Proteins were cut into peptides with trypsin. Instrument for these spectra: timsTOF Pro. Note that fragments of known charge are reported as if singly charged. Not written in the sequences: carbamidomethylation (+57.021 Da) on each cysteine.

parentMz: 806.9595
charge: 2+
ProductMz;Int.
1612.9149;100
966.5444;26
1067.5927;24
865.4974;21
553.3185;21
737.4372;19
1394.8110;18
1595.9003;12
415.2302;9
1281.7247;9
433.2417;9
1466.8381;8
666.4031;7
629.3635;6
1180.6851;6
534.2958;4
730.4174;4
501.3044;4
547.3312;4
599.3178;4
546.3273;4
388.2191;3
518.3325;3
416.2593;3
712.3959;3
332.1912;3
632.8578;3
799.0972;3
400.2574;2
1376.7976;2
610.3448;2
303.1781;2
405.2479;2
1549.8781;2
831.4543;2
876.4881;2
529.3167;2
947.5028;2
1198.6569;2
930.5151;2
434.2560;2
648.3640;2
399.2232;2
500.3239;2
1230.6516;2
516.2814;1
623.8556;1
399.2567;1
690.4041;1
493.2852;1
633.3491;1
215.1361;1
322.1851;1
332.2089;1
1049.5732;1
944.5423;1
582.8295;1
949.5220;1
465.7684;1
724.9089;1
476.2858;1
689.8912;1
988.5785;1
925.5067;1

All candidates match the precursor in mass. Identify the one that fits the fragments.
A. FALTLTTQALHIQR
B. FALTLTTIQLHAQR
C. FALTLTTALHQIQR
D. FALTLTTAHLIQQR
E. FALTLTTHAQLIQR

FALTLTTQALHIQR, labeled A.

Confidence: 99%
Explained peaks: 1612.9149 = precursor; 966.5444 = y8; 1067.5927 = y9; 865.4974 = y7; 553.3185 = y4; 737.4372 = y6; 1394.8110 = y12; 415.2302 = b4-H2O; 1281.7247 = y11; 433.2417 = b4; 666.4031 = y5; 629.3635 = b6-H2O; 1180.6851 = y10; 534.2958 = y9 2+; 730.4174 = b7-H2O; 546.3273 = b5; 518.3325 = a5; 416.2593 = y3; 332.1912 = b3; 632.8578 = y11-NH3 2+; 1376.7976 = y12-H2O; 303.1781 = y2; 405.2479 = a4; 876.4881 = b8; 947.5028 = b9; 399.2567 = ALTL internal; 215.1361 = LT internal; 322.1851 = ALH internal; 1049.5732 = y9-H2O; 949.5220 = y8-NH3; 724.9089 = y13-NH3 2+